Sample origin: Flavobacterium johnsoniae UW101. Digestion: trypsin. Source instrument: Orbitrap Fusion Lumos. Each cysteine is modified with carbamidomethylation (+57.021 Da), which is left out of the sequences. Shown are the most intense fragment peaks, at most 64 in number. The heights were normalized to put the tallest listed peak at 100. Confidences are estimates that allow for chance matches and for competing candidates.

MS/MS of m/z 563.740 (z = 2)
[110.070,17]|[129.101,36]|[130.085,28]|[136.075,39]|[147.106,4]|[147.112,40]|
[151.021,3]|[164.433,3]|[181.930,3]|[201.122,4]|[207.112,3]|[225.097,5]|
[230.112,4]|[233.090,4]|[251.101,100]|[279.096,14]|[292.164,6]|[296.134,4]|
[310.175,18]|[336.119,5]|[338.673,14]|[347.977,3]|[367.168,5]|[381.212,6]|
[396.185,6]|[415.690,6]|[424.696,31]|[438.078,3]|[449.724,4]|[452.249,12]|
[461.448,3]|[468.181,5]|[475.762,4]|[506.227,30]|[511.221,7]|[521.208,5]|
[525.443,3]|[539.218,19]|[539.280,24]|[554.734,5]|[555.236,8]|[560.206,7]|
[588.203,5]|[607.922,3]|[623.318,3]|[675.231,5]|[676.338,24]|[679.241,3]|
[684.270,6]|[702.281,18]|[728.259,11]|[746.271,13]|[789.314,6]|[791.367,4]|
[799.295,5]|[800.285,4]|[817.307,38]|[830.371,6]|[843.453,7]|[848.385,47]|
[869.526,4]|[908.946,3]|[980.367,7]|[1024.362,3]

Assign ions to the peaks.
147.11,y1 +K
310.18,y2 +Y
381.21,y3 +A
452.25,y4 +A
539.28,y5 +S
676.34,y6 +H
338.67,y6++
791.37,y7 +D
396.19,y7++
848.39,y8 +G
424.70,y8++
506.23,y9++ +Y
279.10,b2 +DY
336.12,b3 +G
588.20,b5 +DH
675.23,b6 +S
746.27,b7 +A
817.31,b8 +A
980.37,b9 +Y
129.10,y1-H2O
130.09,y1-NH3
292.16,y2-H2O
830.37,y8-H2O
415.69,y8-H2O++
728.26,b7-H2O
799.30,b8-H2O
251.10,a2
560.21,a5
789.31,a8
554.73,precursor-H2O++
225.10,int(HS)
230.11,int(SAA)
296.13,int(HSA)
367.17,int(HSAA)
110.07,imm H
136.08,imm Y

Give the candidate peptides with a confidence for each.
DYGDHSAAYK [99%]

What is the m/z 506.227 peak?
The ion y9++ accounts for m/z 506.227: the last 9 residues (YGDHSAAYK), charge 2+.

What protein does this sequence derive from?
Adenylosuccinate lyase (Fjoh_0424, A5FMW1), residues 173 to 182.

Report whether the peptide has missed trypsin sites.
It has none.